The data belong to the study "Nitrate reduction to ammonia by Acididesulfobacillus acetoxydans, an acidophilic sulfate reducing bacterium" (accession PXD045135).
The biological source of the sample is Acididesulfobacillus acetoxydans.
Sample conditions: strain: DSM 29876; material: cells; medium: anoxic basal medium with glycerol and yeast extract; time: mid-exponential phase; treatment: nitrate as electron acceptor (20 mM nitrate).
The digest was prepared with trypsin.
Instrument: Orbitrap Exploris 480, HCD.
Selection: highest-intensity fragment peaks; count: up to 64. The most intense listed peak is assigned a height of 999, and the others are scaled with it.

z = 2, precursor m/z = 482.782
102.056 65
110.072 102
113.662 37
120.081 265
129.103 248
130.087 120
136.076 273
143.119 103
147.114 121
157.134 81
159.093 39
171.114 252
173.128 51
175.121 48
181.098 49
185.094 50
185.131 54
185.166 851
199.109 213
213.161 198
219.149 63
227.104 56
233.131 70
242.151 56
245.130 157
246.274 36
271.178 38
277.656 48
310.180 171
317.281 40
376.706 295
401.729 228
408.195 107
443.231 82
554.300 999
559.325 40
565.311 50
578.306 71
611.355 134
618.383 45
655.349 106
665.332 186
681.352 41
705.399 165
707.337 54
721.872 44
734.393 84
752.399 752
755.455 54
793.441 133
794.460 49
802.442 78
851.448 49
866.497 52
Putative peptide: VIPTPFYK
ID confidence: 0.98
Alternatives: none
Elemental formula: C49H73N9O11
Calculated monoisotopic mass: 963.5430 Da
Explained intensity: 69%
Organism: Acididesulfobacillus acetoxydans
Residues the ladder does not order: V1-I2, P5-F6
Ions assigned:
* 147.114 = y1
* 310.180 = y2
* 554.300 = y4
* 277.656 = y4^2+
* 655.349 = y5
* 752.399 = y6
* 376.706 = y6^2+
* 213.161 = b2
* 129.103 = y1-H2O
* 130.087 = y1-NH3
* 734.393 = y6-H2O
* 185.166 = a2
* 171.114 = internal PT-CO
* 181.098 = internal PT-H2O
* 199.109 = internal PT
* 245.130 = internal PF
* 408.195 = internal PFY
* 443.231 = internal PTPF
* 120.081 = imm(F)
* 136.076 = imm(Y)